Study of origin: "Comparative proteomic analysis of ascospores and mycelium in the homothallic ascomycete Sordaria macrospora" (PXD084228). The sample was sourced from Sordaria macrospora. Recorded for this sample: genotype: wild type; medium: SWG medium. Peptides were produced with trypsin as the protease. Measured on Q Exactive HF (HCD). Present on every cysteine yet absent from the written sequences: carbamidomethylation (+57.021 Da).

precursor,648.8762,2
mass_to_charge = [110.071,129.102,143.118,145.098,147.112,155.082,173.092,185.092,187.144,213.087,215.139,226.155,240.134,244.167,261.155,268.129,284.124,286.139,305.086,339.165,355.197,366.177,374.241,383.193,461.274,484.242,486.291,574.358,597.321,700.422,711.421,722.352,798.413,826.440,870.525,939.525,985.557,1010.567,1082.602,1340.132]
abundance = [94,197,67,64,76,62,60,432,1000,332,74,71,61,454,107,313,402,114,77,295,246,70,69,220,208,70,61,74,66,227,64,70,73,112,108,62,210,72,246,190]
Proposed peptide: TLPDAVTIIEPK, 99%
Mods: none
Monoisotopic mass: 1295.7337 Da
Intensity explained: 67%
Cleavages seen: 7 of 11
Protein match: 40S ribosomal protein S3 (SMACR_01921, A0A8S8ZF38)
Species: Sordaria macrospora
Stretches of unproven order: T1-L2, A5-V6, T7-I8, I9-E10
Fragment matches: 187.144 a2, 244.167 y2, 185.092 internal-PD-28, 284.124 internal-PDA, 213.087 internal-PD, 1082.602 y10, 355.197 y3-18, 700.422 y6, 383.193 internal-PDAV, 985.557 y9, 129.102 y1-18, 286.139 internal-DAV, 870.525 y8, 147.112 y1, 215.139 b2, 226.155 y2-18, 484.242 internal-PDAVT, 597.321 b6, 486.291 y4